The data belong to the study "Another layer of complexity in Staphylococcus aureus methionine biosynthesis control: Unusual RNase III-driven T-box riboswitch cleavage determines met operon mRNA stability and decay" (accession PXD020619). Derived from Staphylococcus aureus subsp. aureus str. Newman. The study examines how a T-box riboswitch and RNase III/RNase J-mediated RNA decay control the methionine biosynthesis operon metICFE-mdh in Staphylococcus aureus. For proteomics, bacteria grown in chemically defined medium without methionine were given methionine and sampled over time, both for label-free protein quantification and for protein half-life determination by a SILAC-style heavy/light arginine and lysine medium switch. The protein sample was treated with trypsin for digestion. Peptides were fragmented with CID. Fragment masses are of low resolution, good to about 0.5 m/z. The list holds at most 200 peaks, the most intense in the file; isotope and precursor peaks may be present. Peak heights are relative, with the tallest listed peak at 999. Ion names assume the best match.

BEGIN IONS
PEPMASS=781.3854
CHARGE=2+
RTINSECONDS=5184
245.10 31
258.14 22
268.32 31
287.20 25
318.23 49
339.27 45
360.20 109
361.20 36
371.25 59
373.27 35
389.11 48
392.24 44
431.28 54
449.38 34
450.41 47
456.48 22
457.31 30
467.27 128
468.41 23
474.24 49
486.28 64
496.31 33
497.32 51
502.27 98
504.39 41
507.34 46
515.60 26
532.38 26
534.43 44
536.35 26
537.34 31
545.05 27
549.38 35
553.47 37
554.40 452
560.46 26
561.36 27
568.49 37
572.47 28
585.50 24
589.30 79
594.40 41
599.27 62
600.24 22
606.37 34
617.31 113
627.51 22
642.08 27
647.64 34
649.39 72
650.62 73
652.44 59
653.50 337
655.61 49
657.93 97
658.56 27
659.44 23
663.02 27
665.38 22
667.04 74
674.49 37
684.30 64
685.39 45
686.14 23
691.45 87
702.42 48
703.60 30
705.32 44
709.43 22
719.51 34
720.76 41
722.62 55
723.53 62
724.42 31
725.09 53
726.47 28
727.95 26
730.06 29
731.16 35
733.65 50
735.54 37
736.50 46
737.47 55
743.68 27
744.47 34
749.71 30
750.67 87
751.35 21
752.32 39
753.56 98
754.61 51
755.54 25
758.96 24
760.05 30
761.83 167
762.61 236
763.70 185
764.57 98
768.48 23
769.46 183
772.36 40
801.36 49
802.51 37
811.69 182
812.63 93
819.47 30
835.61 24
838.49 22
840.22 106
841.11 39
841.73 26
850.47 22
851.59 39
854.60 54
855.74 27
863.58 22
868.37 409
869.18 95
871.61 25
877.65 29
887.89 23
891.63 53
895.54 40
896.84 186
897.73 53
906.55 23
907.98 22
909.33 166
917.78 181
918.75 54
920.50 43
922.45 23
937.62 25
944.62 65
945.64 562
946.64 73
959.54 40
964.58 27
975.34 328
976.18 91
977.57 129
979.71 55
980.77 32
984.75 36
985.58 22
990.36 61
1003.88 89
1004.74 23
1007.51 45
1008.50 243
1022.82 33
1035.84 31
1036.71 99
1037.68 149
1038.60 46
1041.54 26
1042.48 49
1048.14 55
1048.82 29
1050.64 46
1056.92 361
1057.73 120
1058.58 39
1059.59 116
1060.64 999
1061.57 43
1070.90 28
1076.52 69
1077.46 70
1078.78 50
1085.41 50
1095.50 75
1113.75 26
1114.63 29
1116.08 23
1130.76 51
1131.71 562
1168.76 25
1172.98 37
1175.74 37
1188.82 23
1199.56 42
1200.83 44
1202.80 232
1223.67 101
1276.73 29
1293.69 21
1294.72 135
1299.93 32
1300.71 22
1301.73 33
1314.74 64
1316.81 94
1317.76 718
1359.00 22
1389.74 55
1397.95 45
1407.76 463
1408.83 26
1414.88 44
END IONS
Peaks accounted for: y(2) = 268.32, y(3) = 339.27, b(3) = 360.20, b(3) 13C = 361.20, b(4) = 431.28, y(4)-NH3 = 450.41, y(4) = 467.27, y(4) 13C = 468.41, b(5) = 502.27, y(5) = 554.40, b(6) = 617.31, y(6) = 653.50, b(8) = 909.33, y(8) = 945.64, y(8) 13C = 946.64, b(9) = 1008.50, y(9) = 1060.64, y(9) 13C = 1061.57, b(10) = 1095.50, y(10) = 1131.71, y(11) = 1202.80, b(11) = 1223.67, b(12) = 1294.72, y(12) = 1317.76, b(13)-H2O = 1389.74, b(13) = 1407.76, b(13) 13C = 1408.83
Rank 1: IMDAADYEVSQAIK(+8)
Posterior probability: 99%
Could also be: none
Modified residues: a heavy SILAC label on K14 | Elemental formula: C61[13C]6H108N14[15N]2O24S | Calculated mass: 1560.7585 Da | Precursor error: -1.4 ppm | Explained intensity: 38% | From protein: 3-hexulose-6-phosphate synthase (SAV0570, Q99W39) | Organism: Staphylococcus aureus | Neutral mass: 1560.756 Da | Residues whose order the peaks leave open: I1-M2, Y7-E8